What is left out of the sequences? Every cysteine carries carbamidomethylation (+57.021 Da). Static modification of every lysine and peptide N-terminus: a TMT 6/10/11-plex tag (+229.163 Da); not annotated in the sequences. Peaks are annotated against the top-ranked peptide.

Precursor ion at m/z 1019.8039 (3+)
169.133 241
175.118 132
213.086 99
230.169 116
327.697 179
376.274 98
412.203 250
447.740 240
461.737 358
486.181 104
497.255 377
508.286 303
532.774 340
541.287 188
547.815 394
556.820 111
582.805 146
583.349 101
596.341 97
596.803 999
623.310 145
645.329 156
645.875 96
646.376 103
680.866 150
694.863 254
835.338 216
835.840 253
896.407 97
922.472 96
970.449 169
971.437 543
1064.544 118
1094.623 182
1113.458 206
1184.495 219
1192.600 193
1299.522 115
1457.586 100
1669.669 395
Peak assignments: {"175.118": "y1", "508.286": "y4", "623.310": "y5", "896.407": "y8", "1113.458": "y10", "1184.495": "y11", "1299.522": "y12", "1457.586": "y14", "1669.669": "y16", "835.338": "y16++", "412.203": "b5++", "922.472": "b6", "461.737": "b6++", "497.255": "b7++", "1064.544": "b8", "532.774": "b8++", "1192.600": "b9", "596.803": "b9++", "645.329": "b10++", "694.863": "b11++", "583.349": "b3-H3PO4", "327.697": "b4-H3PO4++", "1094.623": "b9-H3PO4", "547.815": "b9-H3PO4++", "596.341": "b10-H3PO4++", "645.875": "b11-H3PO4++", "213.086": "int. PD", "486.181": "int. PDSAD", "230.169": "intact tag", "646.376": "b11-H3PO4++ isotope", "835.840": "y16++ isotope"}
Best hit: RQS[Phospho]AAVAAQPVPDSADAGCSADDSVFR
Est. probability: 0.99
Next best: -
Chemical formula: C120[13C]4H199N37[15N]O48PS
Share of listed intensity explained: 78%
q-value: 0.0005
Protein match: DDHD domain-containing 1b (ddhd1b, Q5VSC8)
Location: 196-222
Precursor neutral mass: 3056.390 Da
Stretches of unproven order: R1-A5, P12-D13, S14-A15, G18-C19, S20-D22, S24-F26

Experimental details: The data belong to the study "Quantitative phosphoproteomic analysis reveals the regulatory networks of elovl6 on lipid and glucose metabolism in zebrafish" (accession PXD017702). The sample material stems from Danio rerio. Recorded for this sample: material: liver; extract: IMAC phosphopeptide enrichment; tmt mix: wild type and elovl6 knockout livers. Protein cleavage by trypsin. Note that the data were acquired on Q Exactive Plus with HCD fragmentation.